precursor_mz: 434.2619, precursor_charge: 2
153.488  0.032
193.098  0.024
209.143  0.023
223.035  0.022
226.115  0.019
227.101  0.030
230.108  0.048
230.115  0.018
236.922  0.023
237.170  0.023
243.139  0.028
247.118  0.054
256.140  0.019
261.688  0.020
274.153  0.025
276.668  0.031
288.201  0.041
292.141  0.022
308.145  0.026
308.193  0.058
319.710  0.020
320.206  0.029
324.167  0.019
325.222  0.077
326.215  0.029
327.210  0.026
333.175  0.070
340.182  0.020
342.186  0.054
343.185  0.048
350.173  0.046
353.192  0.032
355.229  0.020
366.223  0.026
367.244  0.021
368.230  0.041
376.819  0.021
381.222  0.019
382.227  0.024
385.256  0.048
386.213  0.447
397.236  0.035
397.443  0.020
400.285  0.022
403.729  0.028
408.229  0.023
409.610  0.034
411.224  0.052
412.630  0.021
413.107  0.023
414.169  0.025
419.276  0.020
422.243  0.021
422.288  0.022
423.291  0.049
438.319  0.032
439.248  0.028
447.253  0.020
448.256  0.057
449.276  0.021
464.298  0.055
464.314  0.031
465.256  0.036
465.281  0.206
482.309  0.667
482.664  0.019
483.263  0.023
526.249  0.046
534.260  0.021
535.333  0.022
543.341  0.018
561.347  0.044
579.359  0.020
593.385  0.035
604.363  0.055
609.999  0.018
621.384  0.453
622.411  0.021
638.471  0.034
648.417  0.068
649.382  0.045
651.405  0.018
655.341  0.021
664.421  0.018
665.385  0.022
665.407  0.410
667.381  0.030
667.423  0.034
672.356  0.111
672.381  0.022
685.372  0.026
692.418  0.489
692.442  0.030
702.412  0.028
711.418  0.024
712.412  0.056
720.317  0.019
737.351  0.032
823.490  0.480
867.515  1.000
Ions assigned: 288.20 y2, 385.26 y3, 226.12 b2, 382.23 b3, 483.26 b4, 367.24 y3-H2O, 368.23 y3-NH3, 465.26 b4-H2O, 867.52 p
Top candidate: QPRTPIR
Reliability: fair
Precursor neutral mass: 866.509 Da

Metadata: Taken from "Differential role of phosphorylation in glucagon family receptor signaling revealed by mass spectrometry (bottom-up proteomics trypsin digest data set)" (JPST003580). Source organism: Homo sapiens. FreeStyle 293-F lysates; anti-FLAG (or streptavidin) enrichment on AssayMap Bravo; reduction, alkylation, trypsin/Lys-C digest; nanoElute C18 80 min gradient on timsTOF Pro, DDA-PASEF and DIA-PASEF; Mascot search and Skyline quantification. Sample conditions: strain: FreeStyle 293-F; material: cells; treatment: glucagon (1-29); dose: 1 µM; time: 10 min. The peptides result from digestion with trypsin.